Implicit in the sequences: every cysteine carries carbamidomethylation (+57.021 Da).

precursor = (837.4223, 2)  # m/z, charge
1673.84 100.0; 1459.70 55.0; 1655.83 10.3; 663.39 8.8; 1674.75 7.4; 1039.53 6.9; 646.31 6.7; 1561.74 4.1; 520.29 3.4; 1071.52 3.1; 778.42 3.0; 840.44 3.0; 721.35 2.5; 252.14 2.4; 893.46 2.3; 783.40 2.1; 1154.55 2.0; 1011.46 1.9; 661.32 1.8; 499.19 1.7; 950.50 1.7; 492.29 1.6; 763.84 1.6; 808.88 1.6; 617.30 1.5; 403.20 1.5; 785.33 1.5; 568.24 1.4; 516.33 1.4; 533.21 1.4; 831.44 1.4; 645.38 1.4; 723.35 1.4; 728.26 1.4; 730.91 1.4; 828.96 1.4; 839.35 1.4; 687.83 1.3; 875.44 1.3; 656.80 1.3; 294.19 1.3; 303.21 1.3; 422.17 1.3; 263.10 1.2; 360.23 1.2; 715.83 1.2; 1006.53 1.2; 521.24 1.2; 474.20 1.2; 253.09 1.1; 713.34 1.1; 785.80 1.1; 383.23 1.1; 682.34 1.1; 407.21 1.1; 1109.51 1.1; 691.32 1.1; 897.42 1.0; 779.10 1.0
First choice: ITPAHDFNDFGVGKR - 99%
PTMs: none
Chemical formula: C75H112N22O22
Monoisotopic mass: 1672.8322 Da
Error: -1.3 ppm
Matched intensity: 72%
Bond coverage: 9 of 14
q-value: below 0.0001
From protein: Valine--tRNA ligase (valS, Q9A8N3)
Residues: 293-307
Protein's organism: Caulobacter vibrioides
Observed mass: 1672.830 Da
Residues whose order the peaks leave open: I1-T2, P3-A4, F7-N8, G11-V12, K14-R15
Fragment assignments: b3-H2O 294.19 | y2 303.21 | y3 360.23 | b4 383.23 | int(TPAH) 407.21 | a5 492.29 | y5 516.33 | b5 520.29 | b6-H2O 617.30 | y11 2+ 646.31 | y6 663.39 | y13-H2O 2+ 721.35 | y7 778.42 | y8-NH3 875.44 | b9 1011.46 | y9 1039.53 | y10 1154.55 | y13 1459.70 | p 1673.84

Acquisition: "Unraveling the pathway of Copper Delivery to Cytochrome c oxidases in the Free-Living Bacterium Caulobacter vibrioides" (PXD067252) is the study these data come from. Taxonomy: Caulobacter vibrioides NA1000. Peptides were produced with trypsin as the protease. The instrument in this experiment was timsTOF Pro.